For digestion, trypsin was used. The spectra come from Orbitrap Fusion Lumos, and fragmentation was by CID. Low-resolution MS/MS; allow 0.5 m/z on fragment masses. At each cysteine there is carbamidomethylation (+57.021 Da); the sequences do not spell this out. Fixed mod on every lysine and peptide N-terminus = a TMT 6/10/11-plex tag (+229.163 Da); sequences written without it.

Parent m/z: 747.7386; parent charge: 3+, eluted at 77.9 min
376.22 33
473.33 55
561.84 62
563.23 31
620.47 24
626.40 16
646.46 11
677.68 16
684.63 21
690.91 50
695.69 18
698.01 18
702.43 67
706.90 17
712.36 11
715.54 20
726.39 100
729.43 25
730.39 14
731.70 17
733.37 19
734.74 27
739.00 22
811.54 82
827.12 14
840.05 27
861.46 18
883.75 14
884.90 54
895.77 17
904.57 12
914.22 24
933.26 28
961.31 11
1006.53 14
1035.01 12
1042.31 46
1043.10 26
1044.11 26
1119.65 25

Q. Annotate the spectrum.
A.
b10^2 811.54
b6^2 561.84
y2 473.33
b11^2 884.90
b8^2 690.91
y1 376.22
b3 563.23
y10^2 840.05
y7 1119.65
y3 620.47
y5 861.46
b7^2 626.40

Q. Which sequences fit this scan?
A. SMDKSDEELQFPK (0.99)

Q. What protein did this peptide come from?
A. Protein spire homolog 1 (SPIRE1, Q08AE8), residues 678 to 690.

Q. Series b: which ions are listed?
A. b3, b6, b7, b8, b10 and b11.